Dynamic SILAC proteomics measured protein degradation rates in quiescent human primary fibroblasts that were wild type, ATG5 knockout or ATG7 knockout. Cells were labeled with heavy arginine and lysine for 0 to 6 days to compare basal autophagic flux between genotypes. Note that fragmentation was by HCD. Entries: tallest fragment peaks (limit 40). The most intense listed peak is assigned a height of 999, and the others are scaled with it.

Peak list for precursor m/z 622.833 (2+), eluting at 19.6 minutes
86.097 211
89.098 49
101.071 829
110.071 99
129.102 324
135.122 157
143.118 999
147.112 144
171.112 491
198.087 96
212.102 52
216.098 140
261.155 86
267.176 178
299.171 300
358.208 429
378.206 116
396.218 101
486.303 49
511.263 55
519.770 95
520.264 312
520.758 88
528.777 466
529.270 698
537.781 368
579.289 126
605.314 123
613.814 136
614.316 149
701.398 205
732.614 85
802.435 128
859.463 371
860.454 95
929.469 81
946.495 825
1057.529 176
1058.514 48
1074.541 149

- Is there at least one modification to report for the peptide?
  Nope.

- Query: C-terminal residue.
  Lysine, i.e. K.

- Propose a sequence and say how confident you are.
  GIQSGTTNKPNK (99%)

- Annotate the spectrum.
  86.097 → immonium L/I
101.071 → immonium Q
129.102 → y1-H2O
143.118 → a2
147.112 → y1
171.112 → b2
198.087 → internal-QS-H2O
212.102 → internal-PN
216.098 → internal-QS
261.155 → y2
299.171 → b3
358.208 → y3
486.303 → y4
528.777 → y10-H2O^2+
529.270 → y10-NH3^2+
537.781 → y10^2+
614.316 → precursor-NH3^2+
701.398 → y6
802.435 → y7
859.463 → y8
929.469 → y9-NH3
946.495 → y9
1057.529 → y10-NH3

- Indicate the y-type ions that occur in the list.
  y1, y2, y3, y4, y6, y7, y8, y9 and y10.

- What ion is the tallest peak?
  The ion a2 gives the peak at m/z 143.118; it corresponds to the first 2 residues (GI), charge 1+, minus CO.

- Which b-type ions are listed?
  b2 and b3.

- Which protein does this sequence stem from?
  Filamin-A (FLNA, P21333), residues 1364 to 1375.